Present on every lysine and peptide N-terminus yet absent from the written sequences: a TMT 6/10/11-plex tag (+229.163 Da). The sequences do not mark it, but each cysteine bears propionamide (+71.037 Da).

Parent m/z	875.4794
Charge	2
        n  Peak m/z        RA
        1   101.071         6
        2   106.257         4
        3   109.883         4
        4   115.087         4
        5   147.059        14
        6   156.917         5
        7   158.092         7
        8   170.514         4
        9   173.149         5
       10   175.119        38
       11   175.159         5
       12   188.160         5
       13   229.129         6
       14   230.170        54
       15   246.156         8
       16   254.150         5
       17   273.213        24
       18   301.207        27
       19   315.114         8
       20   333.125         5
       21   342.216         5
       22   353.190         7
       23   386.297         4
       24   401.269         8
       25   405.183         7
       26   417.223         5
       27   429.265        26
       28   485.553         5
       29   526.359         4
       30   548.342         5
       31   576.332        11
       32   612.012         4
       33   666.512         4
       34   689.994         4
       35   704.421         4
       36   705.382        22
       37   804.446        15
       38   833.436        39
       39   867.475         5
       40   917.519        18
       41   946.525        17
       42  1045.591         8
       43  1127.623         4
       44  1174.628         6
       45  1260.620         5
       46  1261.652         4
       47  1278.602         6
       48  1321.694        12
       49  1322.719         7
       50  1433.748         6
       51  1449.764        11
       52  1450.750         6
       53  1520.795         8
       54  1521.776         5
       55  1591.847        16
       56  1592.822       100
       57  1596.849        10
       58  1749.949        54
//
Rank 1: AQFEQLCASLLAR
Estimated confidence: high, 99%
Elemental formula: C74[13C]4H129N20[15N]O22S | Backbone bonds with an ion: 8 of 12 | Protein match: Heat shock 70 kDa protein 4L (Hspa4l, P48722) | Location: 304-316 | Taxon: Mus musculus | Precursor neutral mass: 1748.944 Da | Order not fixed by the main ion series: C7-L11
Peak identities:
| m/z | ion |
|---|---|
| 230.170 | tag ion |
| 1749.949 | precursor+ |
| 833.436 | b5+ |
| 175.119 | y1+ |
| 301.207 | b1+ |
| 429.265 | b2+ |
| 273.213 | a1+ |
| 705.382 | b4+ |
| 917.519 | y8+ |
| 946.525 | b6+ |
| 804.446 | y7+ |
| 1321.694 | y11+ |
| 1449.764 | y12+ |
| 576.332 | b3+ |
| 315.114 | int. CAS-H2O |
| 1045.591 | y9+ |
| 401.269 | a2+ |
| 246.156 | y2+ |
| 158.092 | y1-NH3+ |
| 229.129 | y2-NH3+ |
| 1174.628 | y10+ |
| 101.071 | Imm-Q |
| 333.125 | int. CAS |
| 342.216 | y3-NH3+ |
| 1260.620 | b9-H2O+ |
| 548.342 | a3+ |

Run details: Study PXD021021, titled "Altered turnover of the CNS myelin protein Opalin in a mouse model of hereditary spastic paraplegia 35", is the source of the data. The sample derives from Mus musculus. Recorded for this sample: material: brain myelin; mixed conditions: wild type and FA2H knockout at 6, 13 and 17 months. The proteins were cleaved with trypsin. Which instrument? LTQ Orbitrap Velos. Fragments with a clear isotope pattern were recalculated as singly charged ions.